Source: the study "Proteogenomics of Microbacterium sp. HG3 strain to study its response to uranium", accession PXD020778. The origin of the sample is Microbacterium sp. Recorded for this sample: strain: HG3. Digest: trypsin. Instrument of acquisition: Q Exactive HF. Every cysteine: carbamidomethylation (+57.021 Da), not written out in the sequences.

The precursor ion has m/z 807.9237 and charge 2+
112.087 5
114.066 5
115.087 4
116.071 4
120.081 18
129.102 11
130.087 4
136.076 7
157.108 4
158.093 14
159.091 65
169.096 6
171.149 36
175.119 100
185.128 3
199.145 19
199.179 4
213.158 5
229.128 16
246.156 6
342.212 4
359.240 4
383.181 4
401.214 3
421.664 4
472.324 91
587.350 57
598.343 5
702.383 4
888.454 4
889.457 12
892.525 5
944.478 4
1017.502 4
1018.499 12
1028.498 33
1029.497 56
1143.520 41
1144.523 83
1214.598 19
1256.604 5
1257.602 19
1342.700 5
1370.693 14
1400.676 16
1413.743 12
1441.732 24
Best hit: VVWGREWDDLLAR - 99%
Molecular formula: C74H111N21O20; Monoisotopic mass: 1613.8314 Da; Explained intensity: 59%; Bonds covered: 9 of 12; Order not fixed by the main ion series: W3-R5
Fragment assignments:
175.119 y1
246.156 y2
359.240 y3
472.324 y4
587.350 y5
702.383 y6
888.454 y7
1017.502 y8
199.145 b2
598.343 b5
1028.498 b8
1143.520 b9
1256.604 b10
157.108 y1-H2O
158.093 y1-NH3
229.128 y2-NH3
342.212 y3-NH3
171.149 a2
185.128 LA internal
112.087 imm R-NH3
159.091 imm W